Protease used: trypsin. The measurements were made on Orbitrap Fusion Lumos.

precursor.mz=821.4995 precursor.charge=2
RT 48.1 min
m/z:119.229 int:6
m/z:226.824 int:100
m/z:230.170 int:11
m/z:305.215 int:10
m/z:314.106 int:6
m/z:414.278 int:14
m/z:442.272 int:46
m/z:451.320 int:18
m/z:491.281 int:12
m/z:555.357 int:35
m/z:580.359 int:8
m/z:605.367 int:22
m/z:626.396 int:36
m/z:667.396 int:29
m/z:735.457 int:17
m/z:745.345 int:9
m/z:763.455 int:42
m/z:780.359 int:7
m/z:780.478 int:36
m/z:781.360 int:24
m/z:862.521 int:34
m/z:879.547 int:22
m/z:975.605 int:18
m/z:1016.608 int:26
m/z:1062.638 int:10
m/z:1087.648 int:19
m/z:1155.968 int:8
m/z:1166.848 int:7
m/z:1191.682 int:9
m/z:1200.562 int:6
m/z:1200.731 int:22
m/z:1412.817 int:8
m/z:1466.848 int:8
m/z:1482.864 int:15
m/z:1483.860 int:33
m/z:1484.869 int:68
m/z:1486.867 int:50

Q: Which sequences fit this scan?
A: [+304.2071]-HLAHVLSEK[+304.2071]
Confidence: 99%

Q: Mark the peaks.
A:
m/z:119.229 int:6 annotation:none
m/z:226.824 int:100 annotation:none
m/z:230.170 int:11 annotation:none
m/z:305.215 int:10 annotation:tag ion
m/z:314.106 int:6 annotation:none
m/z:414.278 int:14 annotation:a(1)
m/z:442.272 int:46 annotation:b(1)
m/z:451.320 int:18 annotation:y(1)
m/z:491.281 int:12 annotation:none
m/z:555.357 int:35 annotation:b(2)
m/z:580.359 int:8 annotation:y(2)
m/z:605.367 int:22 annotation:none
m/z:626.396 int:36 annotation:b(3)
m/z:667.396 int:29 annotation:y(3)
m/z:735.457 int:17 annotation:a(4)
m/z:745.345 int:9 annotation:none
m/z:763.455 int:42 annotation:b(4)
m/z:780.359 int:7 annotation:none
m/z:780.478 int:36 annotation:y(4)
m/z:781.360 int:24 annotation:none
m/z:862.521 int:34 annotation:b(5)
m/z:879.547 int:22 annotation:y(5)
m/z:975.605 int:18 annotation:b(6)
m/z:1016.608 int:26 annotation:y(6)
m/z:1062.638 int:10 annotation:b(7)
m/z:1087.648 int:19 annotation:y(7)
m/z:1155.968 int:8 annotation:none
m/z:1166.848 int:7 annotation:none
m/z:1191.682 int:9 annotation:b(8)
m/z:1200.562 int:6 annotation:none
m/z:1200.731 int:22 annotation:y(8)
m/z:1412.817 int:8 annotation:none
m/z:1466.848 int:8 annotation:none
m/z:1482.864 int:15 annotation:none
m/z:1483.860 int:33 annotation:none
m/z:1484.869 int:68 annotation:none
m/z:1486.867 int:50 annotation:none

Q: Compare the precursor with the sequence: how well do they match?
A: The mass error is -0.9 ppm, as the calculated m/z is 821.5002.

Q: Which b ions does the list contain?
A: b1, b2, b3, b4, b5, b6, b7 and b8.

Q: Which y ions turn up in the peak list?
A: y1, y2, y3, y4, y5, y6, y7 and y8.

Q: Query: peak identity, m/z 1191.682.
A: m/z 1191.682 represents b(8), namely the first 8 residues (HLAHVLSE), charge 1+.